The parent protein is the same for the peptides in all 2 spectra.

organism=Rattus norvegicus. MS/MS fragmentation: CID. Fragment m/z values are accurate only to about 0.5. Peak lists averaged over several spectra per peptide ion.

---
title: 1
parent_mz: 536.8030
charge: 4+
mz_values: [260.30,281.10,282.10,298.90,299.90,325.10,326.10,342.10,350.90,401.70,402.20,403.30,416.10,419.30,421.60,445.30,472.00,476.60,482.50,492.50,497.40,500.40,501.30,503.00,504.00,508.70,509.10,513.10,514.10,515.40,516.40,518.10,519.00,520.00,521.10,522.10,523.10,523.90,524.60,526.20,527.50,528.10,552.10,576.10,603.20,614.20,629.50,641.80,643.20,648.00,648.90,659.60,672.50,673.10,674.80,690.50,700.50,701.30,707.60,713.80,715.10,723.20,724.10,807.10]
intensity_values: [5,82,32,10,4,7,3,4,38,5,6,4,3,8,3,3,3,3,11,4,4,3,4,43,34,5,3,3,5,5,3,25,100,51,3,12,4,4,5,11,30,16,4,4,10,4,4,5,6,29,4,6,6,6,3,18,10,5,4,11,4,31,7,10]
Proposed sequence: LKQPFVESLGPFTPAIFPR (confidence 99%)
Fragment ions: 350.90 -> y(6)^2, 419.30 -> y(3), 522.10 -> b(9)^2, 603.20 -> y(5), 700.50 -> y(6), 723.20 -> b(13)^2, 807.10 -> b(15)^2

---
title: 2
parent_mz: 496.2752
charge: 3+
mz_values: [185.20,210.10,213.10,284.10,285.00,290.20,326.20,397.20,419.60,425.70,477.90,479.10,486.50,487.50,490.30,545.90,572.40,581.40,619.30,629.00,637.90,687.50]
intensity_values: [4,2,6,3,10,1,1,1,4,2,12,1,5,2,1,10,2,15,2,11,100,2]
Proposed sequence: LVLATEKLEAEDR (confidence 99%)
Fragment ions: 185.20 -> a(2), 213.10 -> b(2), 486.50 -> y(8)-H2O^2, 545.90 -> y(9)^2, 581.40 -> y(10)^2, 629.00 -> y(11)-H2O^2, 637.90 -> y(11)^2

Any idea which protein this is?
Angiotensinogen (Agt, P01015).

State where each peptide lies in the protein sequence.
LVLATEKLEAEDR (79-91), LKQPFVESLGPFTPAIFPR (209-227).

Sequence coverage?
Coverage 7% (32/477 residues).